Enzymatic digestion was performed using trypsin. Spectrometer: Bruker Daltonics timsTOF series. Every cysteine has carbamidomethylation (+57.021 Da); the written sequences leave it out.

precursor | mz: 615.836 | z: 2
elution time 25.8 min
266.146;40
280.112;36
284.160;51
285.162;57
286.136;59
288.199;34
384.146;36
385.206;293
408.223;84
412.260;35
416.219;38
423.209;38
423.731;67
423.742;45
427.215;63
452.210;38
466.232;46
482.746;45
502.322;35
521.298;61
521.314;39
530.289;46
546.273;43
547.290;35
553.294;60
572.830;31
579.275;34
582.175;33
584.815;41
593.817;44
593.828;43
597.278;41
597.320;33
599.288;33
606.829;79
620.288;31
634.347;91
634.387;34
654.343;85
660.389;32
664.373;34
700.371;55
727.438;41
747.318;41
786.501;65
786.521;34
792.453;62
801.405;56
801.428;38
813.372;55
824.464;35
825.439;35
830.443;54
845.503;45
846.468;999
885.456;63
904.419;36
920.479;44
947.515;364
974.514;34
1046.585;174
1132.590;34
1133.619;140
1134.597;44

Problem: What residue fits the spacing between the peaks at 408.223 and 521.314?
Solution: The gap comes to 113.091. The residue that fits is leucine or isoleucine (L/I), residue mass 113.084.

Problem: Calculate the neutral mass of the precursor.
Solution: Computed: 1229.657 Da. Method: (m/z − 1.00728) × 2.

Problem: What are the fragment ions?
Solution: 408.223 -> y3 +NFK; 521.314 -> y4 +L; 634.387 -> y5 +L; 846.468 -> y7 +PD; 423.742 -> y7^2+; 947.515 -> y8 +T; 1046.585 -> y9 +V; 1133.619 -> y10 +S; 284.160 -> b3 +PSV; 385.206 -> b4 +T; 597.278 -> b6 +PD; 266.146 -> b3-H2O; 579.275 -> b6-H2O; 920.479 -> b9-NH3; 606.829 -> p-H2O^2+; 427.215 -> int TPDL; 553.294 -> int PDLLN

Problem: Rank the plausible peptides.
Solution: PSVTPDLLNFK - confident, 99%

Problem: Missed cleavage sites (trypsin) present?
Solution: Zero.

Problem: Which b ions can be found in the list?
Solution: b3, b4 and b6.